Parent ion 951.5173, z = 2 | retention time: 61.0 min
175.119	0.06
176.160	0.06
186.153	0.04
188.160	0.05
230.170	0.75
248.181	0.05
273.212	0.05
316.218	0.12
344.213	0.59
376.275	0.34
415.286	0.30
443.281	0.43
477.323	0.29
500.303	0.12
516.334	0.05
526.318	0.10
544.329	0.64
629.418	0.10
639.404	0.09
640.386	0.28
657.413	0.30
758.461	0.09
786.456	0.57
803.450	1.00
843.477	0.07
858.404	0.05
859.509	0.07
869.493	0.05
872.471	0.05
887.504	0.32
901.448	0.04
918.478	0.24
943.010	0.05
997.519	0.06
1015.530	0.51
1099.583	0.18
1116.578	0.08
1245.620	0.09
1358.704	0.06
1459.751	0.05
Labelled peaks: 230.170 cleaved tag, 316.218 a1, 344.213 b1, 376.275 y1, 415.286 a2, 443.281 b2, 477.323 y2, 516.334 a3, 526.318 b3-H2O, 544.329 b3, 629.418 a4, 639.404 b4-H2O, 640.386 y3, 657.413 b4, 758.461 a5, 786.456 b5, 803.450 y4, 859.509 a6, 869.493 b6-H2O, 887.504 b6, 901.448 y5-NH3, 918.478 y5, 943.010 precursor-NH3++, 997.519 y6-H2O, 1015.530 y6, 1099.583 b8, 1116.578 y7, 1245.620 y8, 1358.704 y9, 1459.751 y10
Possible peptides: {"[TMT6plex]-NVTIETPDYYTK[TMT6plex]": "very high"}
Mods: a TMT 6/10/11-plex tag on the N-terminus and a TMT 6/10/11-plex tag on K12
Elemental formula: C81[13C]8H138N16[15N]2O27
Calculated mass: 1901.0188 Da
Cleavages seen: 11 of 11
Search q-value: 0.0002
Neutral mass: 1901.020 Da
Residues whose order the peaks leave open: none

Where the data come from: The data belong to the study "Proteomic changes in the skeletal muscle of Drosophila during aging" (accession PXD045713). The sample was taken from Drosophila melanogaster. Cleavage enzyme: trypsin. The instrument was Orbitrap Fusion, and the fragmentation method was HCD.